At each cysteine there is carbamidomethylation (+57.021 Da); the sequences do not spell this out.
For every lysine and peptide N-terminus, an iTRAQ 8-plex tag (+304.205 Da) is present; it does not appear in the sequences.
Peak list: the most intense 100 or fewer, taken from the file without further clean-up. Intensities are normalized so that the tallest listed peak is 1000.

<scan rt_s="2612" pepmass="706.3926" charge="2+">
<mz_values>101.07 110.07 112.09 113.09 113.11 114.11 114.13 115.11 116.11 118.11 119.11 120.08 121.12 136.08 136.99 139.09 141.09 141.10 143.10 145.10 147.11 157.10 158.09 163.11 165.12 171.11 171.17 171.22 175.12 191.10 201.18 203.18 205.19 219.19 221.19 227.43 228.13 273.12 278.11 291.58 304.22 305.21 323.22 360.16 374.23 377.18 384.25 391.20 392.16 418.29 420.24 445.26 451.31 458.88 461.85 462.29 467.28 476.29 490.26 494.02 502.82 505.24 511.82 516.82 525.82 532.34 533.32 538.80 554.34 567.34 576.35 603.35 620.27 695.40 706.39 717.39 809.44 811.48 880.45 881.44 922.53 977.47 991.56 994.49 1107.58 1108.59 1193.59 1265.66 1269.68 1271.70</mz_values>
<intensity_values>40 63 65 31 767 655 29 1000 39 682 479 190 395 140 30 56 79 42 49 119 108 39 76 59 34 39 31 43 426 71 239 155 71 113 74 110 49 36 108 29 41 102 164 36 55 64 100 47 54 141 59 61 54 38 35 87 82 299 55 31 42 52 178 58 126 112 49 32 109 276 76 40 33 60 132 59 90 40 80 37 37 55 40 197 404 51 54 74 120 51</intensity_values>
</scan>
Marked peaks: 175.12 y1; 377.18 y3; 490.26 y4; 603.35 y5; 717.39 y6; 880.45 y7; 994.49 y8; 418.29 b1; 532.34 b2; 695.40 b3; 809.44 b4; 922.53 b5; 158.09 y1-NH3; 273.12 y2-NH3; 360.16 y3-NH3; 977.47 y8-NH3; 391.20 internal-YNL; 392.16 internal-NYN; 112.09 immonium R-NH3; 136.08 immonium Y; 305.21 intact tag; 113.11 tag reporter; 114.11 tag reporter; 115.11 tag reporter; 116.11 tag reporter; 118.11 tag reporter; 119.11 tag reporter; 121.12 tag reporter; 881.44 y7 M+1
Likeliest peptide: LNYNLLSDR
Estimated confidence: almost certain, 99%
PTMs: only the fixed ones | Calculated monoisotopic mass: 1410.7774 Da | Precursor error: -4.8 ppm | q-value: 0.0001 | Protein match: Proline and arginine rich end leucine rich repeat protein (PRELP, A0A8C2R371) | Protein positions: 314-322 | Organism: Capra hircus | Precursor neutral mass: 1410.771 Da

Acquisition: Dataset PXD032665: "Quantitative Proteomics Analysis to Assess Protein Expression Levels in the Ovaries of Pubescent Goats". Organism(s): Capra hircus. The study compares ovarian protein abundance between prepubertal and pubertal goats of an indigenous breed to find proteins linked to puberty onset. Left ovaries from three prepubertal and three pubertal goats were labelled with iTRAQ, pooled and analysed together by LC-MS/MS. For digestion, trypsin was used. The instrument used was Q Exactive HF.